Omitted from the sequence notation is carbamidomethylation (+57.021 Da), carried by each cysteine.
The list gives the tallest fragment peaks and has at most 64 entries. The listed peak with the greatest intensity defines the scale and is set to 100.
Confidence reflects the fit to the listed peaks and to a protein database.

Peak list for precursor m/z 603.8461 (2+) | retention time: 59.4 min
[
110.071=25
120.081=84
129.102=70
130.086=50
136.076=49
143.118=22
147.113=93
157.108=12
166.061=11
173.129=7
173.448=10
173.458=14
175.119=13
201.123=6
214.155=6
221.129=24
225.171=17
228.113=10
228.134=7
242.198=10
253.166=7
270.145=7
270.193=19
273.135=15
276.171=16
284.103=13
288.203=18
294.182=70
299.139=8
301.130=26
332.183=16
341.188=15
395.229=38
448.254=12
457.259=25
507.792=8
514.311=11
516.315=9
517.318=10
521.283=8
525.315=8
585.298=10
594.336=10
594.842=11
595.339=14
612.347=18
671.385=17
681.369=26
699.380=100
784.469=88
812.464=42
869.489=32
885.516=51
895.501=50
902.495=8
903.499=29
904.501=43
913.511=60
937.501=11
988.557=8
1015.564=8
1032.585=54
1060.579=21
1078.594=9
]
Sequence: RLPGTSSITFK
Confidence: 0.99
Modified residues: none
Theoretical neutral mass: 1205.6768 Da
Mass error: +0.7 ppm
Share of listed intensity explained: 68%
Backbone bonds with an ion: 7 of 10
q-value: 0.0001
Protein's organism: Fusobacterium nucleatum
Measured neutral mass: 1205.678 Da
Explained peaks:
[
110.071=25 = none
120.081=84 = immonium F
129.102=70 = y1-H2O
130.086=50 = y1-NH3
136.076=49 = none
143.118=22 = none
147.113=93 = y1
157.108=12 = none
166.061=11 = none
173.129=7 = int. SI-CO
173.448=10 = none
173.458=14 = none
175.119=13 = none
201.123=6 = int. SI
214.155=6 = none
221.129=24 = none
225.171=17 = none
228.113=10 = none
228.134=7 = none
242.198=10 = a2
253.166=7 = b2-NH3
270.145=7 = none
270.193=19 = b2
273.135=15 = none
276.171=16 = y2-H2O
284.103=13 = none
288.203=18 = none
294.182=70 = y2
299.139=8 = none
301.130=26 = none
332.183=16 = none
341.188=15 = b7-H2O²⁺
395.229=38 = y3
448.254=12 = b9-H2O²⁺
457.259=25 = b9²⁺
507.792=8 = none
514.311=11 = none
516.315=9 = none
517.318=10 = none
521.283=8 = none
525.315=8 = b5
585.298=10 = none
594.336=10 = b6-H2O
594.842=11 = precursor-H2O²⁺
595.339=14 = precursor-H2O²⁺ M+1
612.347=18 = b6
671.385=17 = a7
681.369=26 = b7-H2O
699.380=100 = b7
784.469=88 = a8
812.464=42 = b8
869.489=32 = none
885.516=51 = a9
895.501=50 = b9-H2O
902.495=8 = none
903.499=29 = none
904.501=43 = none
913.511=60 = b9
937.501=11 = y9
988.557=8 = none
1015.564=8 = none
1032.585=54 = a10
1060.579=21 = b10
1078.594=9 = none
]

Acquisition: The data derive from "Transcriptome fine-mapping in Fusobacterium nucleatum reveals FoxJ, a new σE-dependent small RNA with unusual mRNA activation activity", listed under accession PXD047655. In terms of species, the sample is from Fusobacterium nucleatum subsp. nucleatum ATCC 23726. Recorded for this sample: strain: ATCC 23726; material: cells; genome: NZ_CP028109.1. The peptides come from proteins digested with trypsin. Fragmentation was carried out by HCD, with Orbitrap Fusion as the instrument.